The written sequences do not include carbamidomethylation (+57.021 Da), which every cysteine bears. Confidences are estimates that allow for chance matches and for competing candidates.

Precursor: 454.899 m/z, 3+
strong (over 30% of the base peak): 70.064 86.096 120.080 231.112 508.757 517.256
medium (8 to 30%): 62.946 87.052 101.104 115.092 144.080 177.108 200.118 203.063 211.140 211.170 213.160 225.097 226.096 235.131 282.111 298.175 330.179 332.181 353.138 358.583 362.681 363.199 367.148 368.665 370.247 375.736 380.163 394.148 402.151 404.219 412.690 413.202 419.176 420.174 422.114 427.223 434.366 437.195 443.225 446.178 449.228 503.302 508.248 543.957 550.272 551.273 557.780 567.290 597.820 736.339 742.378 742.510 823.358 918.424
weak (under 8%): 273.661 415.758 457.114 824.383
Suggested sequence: (+26.02)-FGVPLSDALGHSH (prob. 85%) / another sequence or form (prob. 15%)
PTMs: an acetaldehyde adduct on the N-terminus; Intensity explained: 50%; Bonds covered: 8 of 12; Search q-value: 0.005; Measured neutral mass: 1361.675 Da
Fragment ions: 70.064 -> imm P; 86.096 -> imm L/I; 120.080 -> imm F; 225.097 -> y2-H2O; 231.112 -> b2; 298.175 -> int PLS; 330.179 -> b3; 368.665 -> y7(2+); 380.163 -> y3; 413.202 -> int PLSD; 419.176 -> y4-H2O; 437.195 -> y4; 449.228 -> prec-NH3(3+); 508.248 -> y10-H2O(2+); 517.256 -> y10(2+); 550.272 -> y5; 557.780 -> y11-H2O(2+); 736.339 -> y7; 742.378 -> b7; 823.358 -> y8

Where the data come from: Species: Haloferax mediterranei ATCC 33500. Conditions of this sample: strain: R-4 (ATCC 33500); material: membrane fraction (detergent micelles); genotype: wild type; treatment: anaerobic with 50 mM nitrate (denitrifying); time: 6 days anaerobic incubation; medium: 20% salt water with 0.5% yeast extract; extract: Triton X-100 solubilised membrane proteins; method: reversed-phase peptide LC, positive ESI QTOF, Auto MS/MS. The proteins were cleaved with trypsin. These are CID spectra.